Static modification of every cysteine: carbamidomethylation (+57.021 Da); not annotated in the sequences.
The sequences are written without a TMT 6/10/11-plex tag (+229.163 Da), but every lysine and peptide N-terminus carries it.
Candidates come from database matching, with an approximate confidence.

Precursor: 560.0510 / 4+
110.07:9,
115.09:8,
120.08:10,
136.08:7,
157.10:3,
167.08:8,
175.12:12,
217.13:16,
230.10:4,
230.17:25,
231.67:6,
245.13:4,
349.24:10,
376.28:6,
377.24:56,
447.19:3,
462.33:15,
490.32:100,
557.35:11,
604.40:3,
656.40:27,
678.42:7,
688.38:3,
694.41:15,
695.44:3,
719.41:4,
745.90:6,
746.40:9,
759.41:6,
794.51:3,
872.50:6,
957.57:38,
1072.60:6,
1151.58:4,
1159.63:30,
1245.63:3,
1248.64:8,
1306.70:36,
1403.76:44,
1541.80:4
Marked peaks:
  175.12 y1
  695.44 y3
  794.51 y4
  957.57 y5
  1072.60 y6
  1159.63 y7
  1306.70 y8
  1403.76 y9
  745.90 y10++
  377.24 b1
  490.32 b2
  678.42 y3-NH3
  349.24 a1
  462.33 a2
  746.40 prec+++
  217.13 int. PF-CO
  245.13 int. PF
  447.19 int. PFSD
  120.08 imm F
  136.08 imm Y
  230.17 cleaved tag
ID: FIPCSPFSDYVYKR
Posterior probability: 99%
Elemental formula: C100[13C]8H159N21[15N]2O26S; Monoisotopic mass: 2236.1756 Da; Mass error: -0.3 ppm; Matched intensity: 76%; Bond coverage: 11 of 13; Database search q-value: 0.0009; Protein's organism: Homo sapiens; Precursor neutral mass: 2236.175 Da; Order not shown by the fragments: P3-C4, Y12-K13

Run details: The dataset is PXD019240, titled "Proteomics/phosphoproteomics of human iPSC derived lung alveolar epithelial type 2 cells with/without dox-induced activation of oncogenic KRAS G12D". Organism of origin: Homo sapiens. Recorded for this sample: strain: iPSC line with NKX2-1 GFP and SFTPC tdTomato reporters; material: iPSC-derived alveolar epithelial type 2 cells; genotype: doxycycline-inducible KRAS G12D in AAVS1; extract: whole proteome; tmt mix: doxycycline vs vehicle. The enzyme used for digestion was trypsin. MS used: Q Exactive HF-X. Multiply charged fragments may be listed at their singly charged m/z, since the data were charge-deconvoluted.